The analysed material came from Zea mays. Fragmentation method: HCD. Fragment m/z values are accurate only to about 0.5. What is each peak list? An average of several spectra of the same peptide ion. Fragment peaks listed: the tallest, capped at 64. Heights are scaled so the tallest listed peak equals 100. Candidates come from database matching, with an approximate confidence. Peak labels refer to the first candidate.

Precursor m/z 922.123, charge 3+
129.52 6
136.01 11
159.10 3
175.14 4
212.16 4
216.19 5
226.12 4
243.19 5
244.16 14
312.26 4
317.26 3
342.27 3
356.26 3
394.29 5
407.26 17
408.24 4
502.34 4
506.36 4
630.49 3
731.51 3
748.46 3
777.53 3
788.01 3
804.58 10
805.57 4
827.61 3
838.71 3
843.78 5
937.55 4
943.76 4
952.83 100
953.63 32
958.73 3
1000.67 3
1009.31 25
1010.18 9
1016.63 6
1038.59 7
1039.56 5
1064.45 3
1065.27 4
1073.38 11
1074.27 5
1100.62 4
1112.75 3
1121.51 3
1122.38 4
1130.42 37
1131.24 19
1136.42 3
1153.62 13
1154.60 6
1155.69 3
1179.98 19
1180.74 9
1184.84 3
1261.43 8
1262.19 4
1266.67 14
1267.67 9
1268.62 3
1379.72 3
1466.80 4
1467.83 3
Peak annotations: y1 = 175.14 | y8 = 804.58 | y16 2+ = 838.71 | y18 2+ = 952.83 | y19 2+ = 1009.31 | y20 2+ = 1073.38 | y21 2+ = 1130.42 | y22 2+ = 1179.98 | y23 2+ = 1261.43 | b2 = 244.16 | b3 = 407.26 | b4 = 506.36 | b6 = 748.46 | b8 = 958.73 | y3-NH3 = 312.26 | b2-H2O = 226.12 | a2 = 216.19 | Imm-Y = 136.01 | b3 M+1 = 408.24 | y8 M+1 = 805.57
Rank 1: NEYVNQIPMTSMALRPDAALGYPGR (confident)
Bonds covered: 10 of 24